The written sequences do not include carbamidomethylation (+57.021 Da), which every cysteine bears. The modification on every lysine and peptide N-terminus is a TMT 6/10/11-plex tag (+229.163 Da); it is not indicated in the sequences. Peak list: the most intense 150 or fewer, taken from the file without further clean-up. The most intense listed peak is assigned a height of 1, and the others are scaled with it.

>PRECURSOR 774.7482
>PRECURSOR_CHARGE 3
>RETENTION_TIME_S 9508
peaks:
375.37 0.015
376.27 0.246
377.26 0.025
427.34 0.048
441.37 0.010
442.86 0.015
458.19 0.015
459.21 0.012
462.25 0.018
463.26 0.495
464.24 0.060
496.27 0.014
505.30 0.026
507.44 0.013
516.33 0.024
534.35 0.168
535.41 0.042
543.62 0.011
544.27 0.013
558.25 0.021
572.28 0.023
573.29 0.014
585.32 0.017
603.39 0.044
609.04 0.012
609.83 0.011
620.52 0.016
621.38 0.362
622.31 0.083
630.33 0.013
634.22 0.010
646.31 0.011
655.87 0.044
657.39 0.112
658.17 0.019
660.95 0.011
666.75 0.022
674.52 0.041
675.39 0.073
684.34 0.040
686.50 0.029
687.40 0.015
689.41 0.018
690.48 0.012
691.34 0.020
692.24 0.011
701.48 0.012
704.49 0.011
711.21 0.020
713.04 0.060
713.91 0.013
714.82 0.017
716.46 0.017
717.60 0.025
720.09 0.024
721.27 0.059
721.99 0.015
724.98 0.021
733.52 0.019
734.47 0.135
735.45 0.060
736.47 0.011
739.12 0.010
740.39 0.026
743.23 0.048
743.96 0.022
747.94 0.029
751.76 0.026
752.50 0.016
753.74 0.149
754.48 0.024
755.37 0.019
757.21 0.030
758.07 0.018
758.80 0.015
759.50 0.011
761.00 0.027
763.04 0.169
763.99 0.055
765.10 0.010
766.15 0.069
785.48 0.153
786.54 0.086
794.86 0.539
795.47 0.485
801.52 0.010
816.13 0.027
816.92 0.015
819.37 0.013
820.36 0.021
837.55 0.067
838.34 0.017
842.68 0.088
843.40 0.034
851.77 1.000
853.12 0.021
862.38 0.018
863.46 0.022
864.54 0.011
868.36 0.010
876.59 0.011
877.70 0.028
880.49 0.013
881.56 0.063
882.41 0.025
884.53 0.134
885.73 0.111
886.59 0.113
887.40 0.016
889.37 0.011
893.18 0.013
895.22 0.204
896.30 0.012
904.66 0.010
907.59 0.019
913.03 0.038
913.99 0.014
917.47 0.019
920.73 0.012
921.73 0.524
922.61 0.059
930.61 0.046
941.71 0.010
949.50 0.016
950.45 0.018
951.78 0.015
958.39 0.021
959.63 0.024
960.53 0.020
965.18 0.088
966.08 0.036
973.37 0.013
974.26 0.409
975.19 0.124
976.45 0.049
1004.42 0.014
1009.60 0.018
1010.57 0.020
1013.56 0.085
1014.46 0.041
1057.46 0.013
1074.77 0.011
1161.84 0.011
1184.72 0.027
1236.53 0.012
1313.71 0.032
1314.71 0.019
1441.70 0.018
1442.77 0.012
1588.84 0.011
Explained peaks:
* 851.77 = b13(2+)
* 794.86 = b12(2+)
* 921.73 = b15-H2O(2+)
* 463.26 = y2
* 974.26 = b16(2+)
* 621.38 = y4
* 376.27 = y1
* 895.22 = b14(2+)
* 534.35 = y3
* 785.48 = b5
* 734.47 = y5
* 884.53 = b6
* 657.39 = b10(2+)
* 842.68 = b13-H2O(2+)
* 965.18 = b16-H2O(2+)
* 786.54 = b5 iso1
* 1013.56 = b7
* 622.31 = y4 iso1
* 881.56 = y6
* 464.24 = y2 iso1
* 735.45 = y5 iso1
* 930.61 = b15(2+)
* 603.39 = y4-H2O
* 535.41 = y3 iso1
* 1014.46 = b7 iso1
* 1313.71 = b10
* 686.50 = b4
* 1184.72 = b9
* 505.30 = y7(2+)
* 377.26 = y1 iso1
* 882.41 = y6 iso1
* 516.33 = y3-H2O
* 720.09 = y11(2+)
* 572.28 = b3
* 1314.71 = b10 iso1
* 687.40 = b4 iso1
Hits:
1. DNINVVEGNEQFISASK, confident
Mods: only the fixed ones; Theoretical neutral mass: 2321.2269 Da; Mass error: -1.8 ppm; Explained intensity: 62%; Cleavages seen: 13 of 16; Source protein: Serine protease 1 (PRSS1, P00760); Position in protein: 76-92; Measured neutral mass: 2321.223 Da; Peptide ends: one end was not made by the enzyme; Stretches of unproven order: D1-I3, G8-N9

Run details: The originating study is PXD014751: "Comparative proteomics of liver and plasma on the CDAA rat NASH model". The sample was taken from Rattus norvegicus. Conditions of this sample: strain: Han Wistar (RjHan:WI); time: 12 weeks on diet; diet: CDAA and CSAA animals mixed in one TMT plex. The digestion used trypsin. Note that the data were acquired on Orbitrap Fusion Lumos with CID fragmentation. Fragment tolerance: 0.5 m/z.